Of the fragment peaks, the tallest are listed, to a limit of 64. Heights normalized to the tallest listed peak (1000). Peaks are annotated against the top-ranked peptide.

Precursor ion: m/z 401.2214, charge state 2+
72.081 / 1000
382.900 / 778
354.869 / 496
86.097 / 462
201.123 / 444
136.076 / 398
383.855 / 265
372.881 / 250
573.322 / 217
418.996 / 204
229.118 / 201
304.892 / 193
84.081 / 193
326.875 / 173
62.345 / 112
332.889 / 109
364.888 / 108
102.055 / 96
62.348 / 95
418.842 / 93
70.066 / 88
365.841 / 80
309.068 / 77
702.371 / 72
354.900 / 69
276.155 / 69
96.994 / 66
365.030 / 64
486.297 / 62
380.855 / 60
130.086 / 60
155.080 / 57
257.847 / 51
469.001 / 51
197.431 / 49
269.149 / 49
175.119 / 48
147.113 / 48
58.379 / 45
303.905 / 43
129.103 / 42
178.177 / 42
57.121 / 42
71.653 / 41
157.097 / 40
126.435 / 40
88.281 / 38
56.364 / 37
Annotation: 147.11 y1; 276.16 y2; 486.30 y4; 573.32 y5; 702.37 y6; 229.12 b2; 129.10 y1-H2O; 130.09 y1-NH3; 201.12 a2; 70.07 Imm-P; 72.08 Imm-V; 84.08 Imm-K-NH3; 86.10 Imm-L/I; 102.06 Imm-E
Plausible peptides:
1. VESPLEK: 95%
Calculated mass: 800.4280 Da
Intensity explained: 41%
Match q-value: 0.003
Protein match: Phospholipid phosphatase-related protein type 5 (Plppr5, Q8BJ52)
Observed mass: 800.428 Da

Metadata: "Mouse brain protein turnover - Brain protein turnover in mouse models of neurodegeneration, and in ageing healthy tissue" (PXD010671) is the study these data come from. Derived from Mus musculus. Experimental condition: medium: heavy lysine (13C6-lysine) diet. Peptides were generated by digestion with trypsin. Which instrument and fragmentation? Q Exactive and HCD.